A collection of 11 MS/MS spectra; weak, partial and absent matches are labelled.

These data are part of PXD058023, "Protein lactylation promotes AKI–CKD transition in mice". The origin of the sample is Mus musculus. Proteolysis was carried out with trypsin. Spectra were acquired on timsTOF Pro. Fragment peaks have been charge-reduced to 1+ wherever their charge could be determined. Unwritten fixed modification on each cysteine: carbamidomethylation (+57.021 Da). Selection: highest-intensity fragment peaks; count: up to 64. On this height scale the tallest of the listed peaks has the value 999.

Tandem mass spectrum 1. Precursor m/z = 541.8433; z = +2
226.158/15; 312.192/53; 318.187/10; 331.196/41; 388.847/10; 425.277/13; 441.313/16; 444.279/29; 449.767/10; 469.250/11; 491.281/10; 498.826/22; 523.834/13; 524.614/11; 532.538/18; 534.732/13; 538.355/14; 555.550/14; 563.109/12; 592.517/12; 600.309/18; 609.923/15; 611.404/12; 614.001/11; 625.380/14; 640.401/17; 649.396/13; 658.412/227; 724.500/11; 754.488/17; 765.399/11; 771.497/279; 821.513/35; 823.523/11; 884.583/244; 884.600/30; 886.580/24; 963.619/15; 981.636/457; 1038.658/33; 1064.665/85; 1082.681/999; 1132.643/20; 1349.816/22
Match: TPLIK[hydroxyisobutyryl]LSPK
Confidence: 90%
Runners-up: none found
PTMs: hydroxyisobutyrylation on K5; Chemical formula: C51H91N11O14; Calculated mass: 1081.6747 Da; Precursor neutral mass: 1081.672 Da
Matched peaks: 312.19 b3 | 331.20 y3 | 425.28 b4 | 444.28 y4 | 640.40 y5-H2O | 658.41 y5 | 771.50 y6 | 821.51 b7-H2O | 884.58 y7 | 963.62 y8-H2O | 981.64 y8 | 1082.68 prec

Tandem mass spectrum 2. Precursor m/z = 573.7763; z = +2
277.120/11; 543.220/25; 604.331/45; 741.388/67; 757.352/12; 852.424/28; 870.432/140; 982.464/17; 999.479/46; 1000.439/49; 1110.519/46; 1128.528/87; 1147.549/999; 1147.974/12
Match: FEEHK[hydroxyisobutyryl]NEK
Confidence: 90%
Runners-up: none found
PTMs: hydroxyisobutyrylation on K5; Chemical formula: C50H75N13O18; Calculated mass: 1145.5353 Da; Precursor neutral mass: 1145.538 Da
Matched peaks: 277.12 b2 | 543.22 b4 | 604.33 y4 | 741.39 y5 | 757.35 b5 | 852.42 y6-H2O | 870.43 y6 | 999.48 y7 | 1000.44 b7

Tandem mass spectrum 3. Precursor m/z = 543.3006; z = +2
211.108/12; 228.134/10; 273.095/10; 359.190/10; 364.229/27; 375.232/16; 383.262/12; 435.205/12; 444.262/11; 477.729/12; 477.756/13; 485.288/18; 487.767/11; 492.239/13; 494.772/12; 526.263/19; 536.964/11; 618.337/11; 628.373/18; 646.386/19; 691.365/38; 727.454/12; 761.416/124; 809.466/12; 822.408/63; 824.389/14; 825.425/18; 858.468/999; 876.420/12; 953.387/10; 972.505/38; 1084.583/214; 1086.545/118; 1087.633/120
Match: LNPDGK[hydroxyisobutyryl]SIR
Confidence: 90%
Runners-up: none found
PTMs: hydroxyisobutyrylation on K6; Chemical formula: C46H80N14O16; Calculated mass: 1084.5877 Da; Precursor neutral mass: 1084.587 Da
Matched peaks: 211.11 b2-NH3 | 228.13 b2 | 359.19 internal GK[hydroxyisobutyryl]S | 375.23 y3 | 477.76 y8-H2O 2+ | 628.37 y5-H2O | 646.39 y5 | 761.42 y6 | 858.47 y7 | 972.51 y8

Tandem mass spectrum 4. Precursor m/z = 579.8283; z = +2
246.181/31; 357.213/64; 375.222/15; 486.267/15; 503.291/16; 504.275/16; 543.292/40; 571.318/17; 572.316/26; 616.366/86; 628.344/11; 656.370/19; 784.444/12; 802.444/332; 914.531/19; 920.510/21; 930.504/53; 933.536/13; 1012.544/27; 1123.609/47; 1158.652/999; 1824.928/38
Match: EK[Lactyl]RGLALDGK
Confidence: 40%
Runners-up: WQDIIKEVK 10%
Another sequence also explains some of the peaks.
Precursor neutral mass: 1157.642 Da
Matched peaks, assuming the first: 486.27 b3 | 503.29 y5 | 543.29 b4 | 571.32 prec-NH3 2+ | 616.37 y6 | 656.37 b5 | 1012.54 b9 | 1158.65 prec

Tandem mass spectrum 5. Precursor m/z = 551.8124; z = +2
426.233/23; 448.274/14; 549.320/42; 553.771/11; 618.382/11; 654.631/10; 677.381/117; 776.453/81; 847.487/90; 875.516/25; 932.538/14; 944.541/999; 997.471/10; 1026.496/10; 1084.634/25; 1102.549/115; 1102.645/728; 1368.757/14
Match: SAPAVQTK[hydroxyisobutyryl]SK
Confidence: 85%
Runners-up: SAPAVQTKSK[hydroxyisobutyryl] 5%
The fragments leave the site open.
PTMs: hydroxyisobutyrylation on K8; Chemical formula: C47H83N13O17; Calculated mass: 1101.6030 Da; Precursor neutral mass: 1101.610 Da
Matched peaks, assuming the first: 426.23 b5 | 448.27 y3 | 549.32 y4 | 677.38 y5 | 776.45 y6 | 847.49 y7 | 944.54 y8

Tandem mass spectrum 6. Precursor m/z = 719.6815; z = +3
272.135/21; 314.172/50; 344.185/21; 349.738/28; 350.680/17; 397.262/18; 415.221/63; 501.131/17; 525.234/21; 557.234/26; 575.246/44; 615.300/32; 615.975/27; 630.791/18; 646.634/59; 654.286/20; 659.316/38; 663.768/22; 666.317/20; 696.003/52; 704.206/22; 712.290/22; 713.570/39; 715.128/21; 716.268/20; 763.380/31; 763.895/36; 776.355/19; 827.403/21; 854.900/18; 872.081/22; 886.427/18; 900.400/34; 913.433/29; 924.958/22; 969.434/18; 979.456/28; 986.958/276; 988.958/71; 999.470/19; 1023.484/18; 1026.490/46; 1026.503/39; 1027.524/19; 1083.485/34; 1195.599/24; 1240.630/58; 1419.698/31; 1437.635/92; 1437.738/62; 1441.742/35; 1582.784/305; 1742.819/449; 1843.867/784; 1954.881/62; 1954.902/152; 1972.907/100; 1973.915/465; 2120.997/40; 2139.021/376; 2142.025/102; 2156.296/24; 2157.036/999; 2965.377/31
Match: ALETCGGDLK[hydroxyisobutyryl]QAEDWLHK
Confidence: 90%
Runners-up: none found
PTMs: hydroxyisobutyrylation on K10; Chemical formula: C93H145N25O32S; Calculated mass: 2156.0208 Da; Precursor neutral mass: 2156.023 Da
Matched peaks: 314.17 b3 | 397.26 y3 | 415.22 b4 | 557.23 b5-H2O | 575.25 b5 | 696.00 y17 3+ | 763.38 y12 2+ | 827.40 y6 | 913.43 y15-H2O 2+ | 986.96 y16 2+ | 1026.50 y8 | 1240.63 y9 | 1582.78 y13 | 1742.82 y14 | 1843.87 y15 | 1954.90 y16-H2O | 1972.91 y16 | 2157.04 prec

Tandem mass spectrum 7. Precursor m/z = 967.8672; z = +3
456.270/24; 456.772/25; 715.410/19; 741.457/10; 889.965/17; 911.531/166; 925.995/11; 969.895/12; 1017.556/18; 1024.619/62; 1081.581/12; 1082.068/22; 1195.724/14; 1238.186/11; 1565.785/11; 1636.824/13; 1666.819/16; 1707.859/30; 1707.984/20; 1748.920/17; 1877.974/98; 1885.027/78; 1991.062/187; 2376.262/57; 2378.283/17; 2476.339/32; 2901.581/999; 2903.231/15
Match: IEAIVK[hydroxyisobutyryl]NYPEGHQAAAVLPVLDLAQR
Confidence: 40%
Runners-up: none found
Precursor neutral mass: 2900.580 Da
Matched peaks: 456.27 y8 2+ | 456.77 y8 2+ isotope | 715.41 y6 | 889.97 b16 2+ | 911.53 y8 | 1017.56 b8 | 1024.62 y9 | 1081.58 y20 2+ | 1238.19 y22 2+ | 1565.79 b13 | 1636.82 b14 | 1707.86 b15 | 1877.97 b17 | 1885.03 y18 | 1991.06 b18 | 2376.26 y21 | 2901.58 prec

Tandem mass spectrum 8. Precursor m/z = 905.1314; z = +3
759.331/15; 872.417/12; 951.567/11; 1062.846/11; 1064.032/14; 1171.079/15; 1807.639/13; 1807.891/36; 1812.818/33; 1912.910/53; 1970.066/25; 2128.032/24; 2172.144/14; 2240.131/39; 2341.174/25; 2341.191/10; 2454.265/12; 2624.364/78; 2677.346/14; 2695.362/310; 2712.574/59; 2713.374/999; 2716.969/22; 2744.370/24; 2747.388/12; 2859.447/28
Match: EPDLSSDIKEK[hydroxyisobutyryl]FAQLSEEHGIVR
Confidence: 15%
Runners-up: EPDLSSDIK[hydroxyisobutyryl]EKFAQLSEEHGIVR 15%
The fragments leave the site open.
Precursor neutral mass: 2712.372 Da
Matched peaks, assuming the first: 1970.07 y16 | 2172.14 y18 | 2713.37 prec

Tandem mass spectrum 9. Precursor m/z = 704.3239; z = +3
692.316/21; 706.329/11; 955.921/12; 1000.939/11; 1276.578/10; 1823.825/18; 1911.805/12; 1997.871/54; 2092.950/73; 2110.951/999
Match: LSSGSEEDKK[hydroxyisobutyryl]EEDSDEIK
Confidence: 20%
Runners-up: LSSGSEEDK[hydroxyisobutyryl]KEEDSDEIK 15%
The fragments leave the site open.
Precursor neutral mass: 2109.950 Da
Matched peaks, assuming the first: 706.33 y6 | 955.92 y16 2+ | 1276.58 b11 | 1823.83 y15 | 1997.87 y17 | 2110.95 prec

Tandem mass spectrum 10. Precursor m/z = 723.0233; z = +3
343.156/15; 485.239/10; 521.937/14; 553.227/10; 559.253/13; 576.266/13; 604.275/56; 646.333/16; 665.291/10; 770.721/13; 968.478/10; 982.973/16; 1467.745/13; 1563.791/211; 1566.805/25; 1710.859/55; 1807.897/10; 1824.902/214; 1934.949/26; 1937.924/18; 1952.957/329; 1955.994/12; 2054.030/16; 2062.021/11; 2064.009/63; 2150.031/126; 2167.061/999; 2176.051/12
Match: DVQNFPAATDEKDK[hydroxyisobutyryl]FVEK
Confidence: 20%
Runners-up: DVQNFPAATDEK[hydroxyisobutyryl]DKFVEK 20%
The fragments leave the site open.
Precursor neutral mass: 2166.048 Da
Matched peaks, assuming the first: 604.28 b5 | 968.48 y16-NH3 2+ | 1563.79 y13 | 1710.86 y14 | 1824.90 y15 | 1934.95 y16-H2O | 1952.96 y16 | 2167.06 prec

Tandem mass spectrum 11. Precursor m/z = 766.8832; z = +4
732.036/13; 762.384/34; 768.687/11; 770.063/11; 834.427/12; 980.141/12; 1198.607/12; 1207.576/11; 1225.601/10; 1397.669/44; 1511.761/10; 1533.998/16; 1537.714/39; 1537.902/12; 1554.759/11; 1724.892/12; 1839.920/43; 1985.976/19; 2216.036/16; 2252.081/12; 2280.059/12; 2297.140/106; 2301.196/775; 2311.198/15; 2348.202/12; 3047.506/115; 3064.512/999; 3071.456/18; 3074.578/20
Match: EHVKPLFNMEDK[hydroxyisobutyryl]ICFVNDPRPQHK
Confidence: 40%
Runners-up: none found
Precursor neutral mass: 3063.504 Da
Matched peaks: 762.38 prec-H2O 4+ | 834.43 b13 2+ | 1225.60 b10 | 1397.67 y11 | 1554.76 b12 | 1724.89 y13 | 1839.92 y14 | 3064.51 prec